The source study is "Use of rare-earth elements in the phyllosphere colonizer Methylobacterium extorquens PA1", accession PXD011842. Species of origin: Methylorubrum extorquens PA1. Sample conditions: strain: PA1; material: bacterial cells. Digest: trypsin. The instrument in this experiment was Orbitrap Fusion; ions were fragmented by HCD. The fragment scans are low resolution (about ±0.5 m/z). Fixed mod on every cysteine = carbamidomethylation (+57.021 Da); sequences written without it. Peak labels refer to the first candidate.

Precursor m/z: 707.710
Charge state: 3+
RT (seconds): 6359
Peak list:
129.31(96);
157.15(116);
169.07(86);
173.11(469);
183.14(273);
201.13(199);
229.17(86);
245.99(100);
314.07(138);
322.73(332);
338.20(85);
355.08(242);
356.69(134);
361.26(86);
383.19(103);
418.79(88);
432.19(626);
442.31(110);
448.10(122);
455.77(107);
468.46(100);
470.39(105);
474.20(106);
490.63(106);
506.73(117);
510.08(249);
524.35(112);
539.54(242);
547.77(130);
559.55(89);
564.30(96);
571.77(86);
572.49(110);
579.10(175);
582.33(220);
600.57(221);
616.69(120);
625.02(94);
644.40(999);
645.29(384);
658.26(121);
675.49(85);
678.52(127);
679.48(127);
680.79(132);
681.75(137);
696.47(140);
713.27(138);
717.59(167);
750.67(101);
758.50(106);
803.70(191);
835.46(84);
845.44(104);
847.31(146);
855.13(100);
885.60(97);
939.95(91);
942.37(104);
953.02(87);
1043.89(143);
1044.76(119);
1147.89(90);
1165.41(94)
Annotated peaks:
| m/z | ion |
|---|---|
| 644.40 | y5 |
| 432.19 | y3 |
| 173.11 | a2 |
| 645.29 | y5 isotope |
| 322.73 | y5(2+) |
| 183.14 | b2-H2O |
| 201.13 | b2 |
| 942.37 | y9 |
| 845.44 | b17(2+) |
| 245.99 | y2 |
| 885.60 | y8 |
| 229.17 | y2-NH3 |
Potential peptides:
1) SLPIPAWLAETGGALPDWRA (prob. 90%)
Molecular formula: C99H149N25O27; Cleavages seen: 6 of 19; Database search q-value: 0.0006; Precursor neutral mass: 2120.108 Da; Order taken from the database: S1-L2, P3-T11, G13-L15, P16-D17, R19-A20